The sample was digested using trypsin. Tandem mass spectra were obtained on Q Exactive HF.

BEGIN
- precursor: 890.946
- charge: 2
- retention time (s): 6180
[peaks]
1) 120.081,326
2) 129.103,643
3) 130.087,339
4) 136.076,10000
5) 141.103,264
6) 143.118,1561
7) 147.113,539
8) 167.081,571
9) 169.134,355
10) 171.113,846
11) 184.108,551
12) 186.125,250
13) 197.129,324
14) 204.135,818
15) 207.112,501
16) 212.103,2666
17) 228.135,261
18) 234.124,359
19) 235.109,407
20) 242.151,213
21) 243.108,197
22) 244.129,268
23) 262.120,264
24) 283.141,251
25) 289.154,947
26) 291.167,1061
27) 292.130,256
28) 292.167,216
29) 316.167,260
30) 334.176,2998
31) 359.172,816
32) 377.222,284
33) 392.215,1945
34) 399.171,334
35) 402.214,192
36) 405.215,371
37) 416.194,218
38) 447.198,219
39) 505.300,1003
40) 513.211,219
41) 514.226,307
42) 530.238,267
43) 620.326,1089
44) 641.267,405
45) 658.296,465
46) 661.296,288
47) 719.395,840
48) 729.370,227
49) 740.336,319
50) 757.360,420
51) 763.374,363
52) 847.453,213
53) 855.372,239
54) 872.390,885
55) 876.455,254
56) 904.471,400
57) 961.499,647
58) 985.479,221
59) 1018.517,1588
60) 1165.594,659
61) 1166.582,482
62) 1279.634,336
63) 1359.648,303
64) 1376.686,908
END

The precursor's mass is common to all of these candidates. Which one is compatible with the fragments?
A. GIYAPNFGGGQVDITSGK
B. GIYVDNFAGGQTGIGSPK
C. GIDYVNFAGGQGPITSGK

A
b and y ions that find a matching peak: 18 for A, 3 for B and 6 for C.

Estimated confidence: 0.99
Fragment ions:
mz,ion
120.081,imm. F
129.103,y1-H2O
130.087,y1-NH3
136.076,imm. Y
143.118,a2
147.113,y1
171.113,b2
184.108,int(PN-CO)
186.125,y2-H2O
204.135,y2
207.112,int(YA-CO)
212.103,int(PN)
228.135,int(QV)
234.124,int(NF-CO)
235.109,int(YA)
243.108,int(GGQ)
262.120,int(NF)
283.141,int(APN)
291.167,y3
316.167,b3-H2O
334.176,b3
359.172,int(PNF)
377.222,a4
392.215,y4
405.215,b4
416.194,int(PNFG)
505.300,y5
530.238,int(PNFGGG)
620.326,y6
719.395,y7
763.374,b7
847.453,y8
904.471,y9
961.499,y10
1018.517,y11
1165.594,y12
1279.634,y13
1359.648,y14-NH3
1376.686,y14